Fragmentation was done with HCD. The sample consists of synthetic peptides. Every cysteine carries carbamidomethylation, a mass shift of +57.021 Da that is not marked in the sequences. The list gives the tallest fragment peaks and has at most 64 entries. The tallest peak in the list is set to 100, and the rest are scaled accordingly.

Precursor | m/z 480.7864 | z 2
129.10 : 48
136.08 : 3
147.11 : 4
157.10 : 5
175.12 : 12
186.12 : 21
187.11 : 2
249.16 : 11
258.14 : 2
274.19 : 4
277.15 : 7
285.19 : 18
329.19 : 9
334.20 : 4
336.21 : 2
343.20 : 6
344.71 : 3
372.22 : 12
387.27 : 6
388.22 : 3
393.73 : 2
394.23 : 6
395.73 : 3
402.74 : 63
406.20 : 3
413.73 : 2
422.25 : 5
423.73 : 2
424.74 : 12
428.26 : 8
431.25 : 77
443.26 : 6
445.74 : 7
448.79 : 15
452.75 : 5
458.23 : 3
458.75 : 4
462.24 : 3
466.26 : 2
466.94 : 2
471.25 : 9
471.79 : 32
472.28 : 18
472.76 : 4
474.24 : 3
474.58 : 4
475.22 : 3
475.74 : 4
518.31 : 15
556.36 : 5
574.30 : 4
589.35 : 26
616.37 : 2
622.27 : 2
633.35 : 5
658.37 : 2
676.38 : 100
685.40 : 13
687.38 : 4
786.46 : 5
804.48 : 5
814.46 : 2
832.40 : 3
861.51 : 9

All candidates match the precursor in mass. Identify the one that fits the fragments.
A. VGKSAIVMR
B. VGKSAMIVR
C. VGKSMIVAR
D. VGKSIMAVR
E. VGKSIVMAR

VGKSAMIVR, candidate B.

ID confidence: almost certain
Assignments: 676.38 = y6, 431.25 = y8^2, 402.74 = y7^2, 129.10 = a2, 471.79 = parent-18^2, 589.35 = y5, 186.12 = int(GK), 472.28 = parent-17^2, 285.19 = b3, 518.31 = y4, 175.12 = y1, 372.22 = b4, 861.51 = y8, 394.23 = y7-17^2, 387.27 = y3, 443.26 = b5, 786.46 = b8, 804.48 = y7, 422.25 = y8-18^2, 157.10 = b2, 687.38 = b7, 274.19 = y2, 574.30 = b6, 658.37 = y6-18, 393.73 = b8^2